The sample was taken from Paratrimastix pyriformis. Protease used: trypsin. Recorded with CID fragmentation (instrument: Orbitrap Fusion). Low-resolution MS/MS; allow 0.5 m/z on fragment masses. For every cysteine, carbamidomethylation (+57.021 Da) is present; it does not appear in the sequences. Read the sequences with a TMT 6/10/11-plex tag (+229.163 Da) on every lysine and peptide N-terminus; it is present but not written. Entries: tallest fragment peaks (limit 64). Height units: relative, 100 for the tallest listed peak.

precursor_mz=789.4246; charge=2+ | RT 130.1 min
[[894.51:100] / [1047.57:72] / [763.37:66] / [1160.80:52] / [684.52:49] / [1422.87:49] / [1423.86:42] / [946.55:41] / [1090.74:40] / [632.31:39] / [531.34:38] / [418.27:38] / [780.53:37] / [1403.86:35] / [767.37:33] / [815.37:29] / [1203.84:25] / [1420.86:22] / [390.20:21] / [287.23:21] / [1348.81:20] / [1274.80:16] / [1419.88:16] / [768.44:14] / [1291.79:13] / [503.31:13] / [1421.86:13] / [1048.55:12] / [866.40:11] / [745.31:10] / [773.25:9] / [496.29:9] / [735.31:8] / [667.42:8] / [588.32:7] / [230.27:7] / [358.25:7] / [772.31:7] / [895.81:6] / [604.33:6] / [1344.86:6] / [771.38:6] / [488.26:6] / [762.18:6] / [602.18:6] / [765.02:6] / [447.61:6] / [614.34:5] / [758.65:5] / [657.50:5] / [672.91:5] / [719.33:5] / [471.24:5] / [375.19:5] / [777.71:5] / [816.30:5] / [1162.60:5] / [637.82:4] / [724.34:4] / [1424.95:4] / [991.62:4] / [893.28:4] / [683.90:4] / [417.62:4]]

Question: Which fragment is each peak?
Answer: y3 = 375.19; y4 = 488.26; y6 = 684.52; y7 = 815.37; y8 = 946.55; y9 = 1047.57; y10 = 1160.80; y11 = 1291.79; b1 = 287.23; b2 = 418.27; b3 = 531.34; b4 = 632.31; b5 = 763.37; b6 = 894.51; b7 = 991.62; b8 = 1090.74; b9 = 1203.84; b10 = 1274.80; b11 = 1403.86; y3-NH3 = 358.25; y4-NH3 = 471.24; y6-NH3 = 667.42; b4-H2O = 614.34; b5-H2O = 745.31; a2 = 390.20; a3 = 503.31; a4 = 604.33; precursor-H2O 2+ = 780.53; y7 iso1 = 816.30; y9 iso1 = 1048.55

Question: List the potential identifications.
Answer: {"GMLTMMPVLAER": "confident, 99%"}

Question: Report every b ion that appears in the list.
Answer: b1, b2, b3, b4, b5, b6, b7, b8, b9, b10 and b11.